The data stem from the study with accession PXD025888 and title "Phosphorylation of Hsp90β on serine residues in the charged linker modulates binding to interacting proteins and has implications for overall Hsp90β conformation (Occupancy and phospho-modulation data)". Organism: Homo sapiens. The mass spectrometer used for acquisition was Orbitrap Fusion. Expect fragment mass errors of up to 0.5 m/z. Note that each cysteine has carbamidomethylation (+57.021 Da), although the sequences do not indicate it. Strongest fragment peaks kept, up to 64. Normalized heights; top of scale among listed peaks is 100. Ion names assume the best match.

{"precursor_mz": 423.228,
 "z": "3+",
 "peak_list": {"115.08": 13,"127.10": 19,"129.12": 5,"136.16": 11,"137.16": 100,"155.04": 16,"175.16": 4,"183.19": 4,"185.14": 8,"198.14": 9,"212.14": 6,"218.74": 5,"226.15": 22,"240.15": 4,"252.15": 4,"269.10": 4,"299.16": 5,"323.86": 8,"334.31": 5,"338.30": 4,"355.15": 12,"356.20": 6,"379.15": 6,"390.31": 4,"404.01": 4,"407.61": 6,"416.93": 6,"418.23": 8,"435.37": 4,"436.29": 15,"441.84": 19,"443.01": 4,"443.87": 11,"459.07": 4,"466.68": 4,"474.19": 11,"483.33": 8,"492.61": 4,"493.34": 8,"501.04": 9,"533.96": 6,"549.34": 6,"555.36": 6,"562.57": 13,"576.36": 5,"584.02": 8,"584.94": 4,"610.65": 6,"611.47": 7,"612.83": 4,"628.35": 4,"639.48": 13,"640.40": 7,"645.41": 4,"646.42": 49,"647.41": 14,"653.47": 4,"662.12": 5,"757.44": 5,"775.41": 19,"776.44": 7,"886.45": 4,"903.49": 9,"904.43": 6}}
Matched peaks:
mz,ion
185.14,y1 +R[+10.0083]
299.16,y2 +N
436.29,y3 +H
549.34,y4 +I
646.42,y5 +P
775.41,y6 +E
903.49,y7 +Q
501.04,y8(2+) +P
493.34,b4
418.23,y3-H2O
757.44,y6-H2O
240.15,a2
647.41,y5 isotope
776.44,y6 isotope
904.43,y7 isotope
Ranked matches:
1. MK[+8.0142]PQEPIHNR[+10.0083] (confidence 99%)
PTMs: a heavy SILAC label on K2 and a heavy SILAC label on R10
Calculated monoisotopic mass: 1266.6622 Da
Backbone bonds with an ion: 8 of 9
From protein: Phosphatidylinositol-3,5-bisphosphate 3-phosphatase MTMR2 (MTMR2, Q13614)
Observed mass: 1266.662 Da
Order taken from the database: M1-K2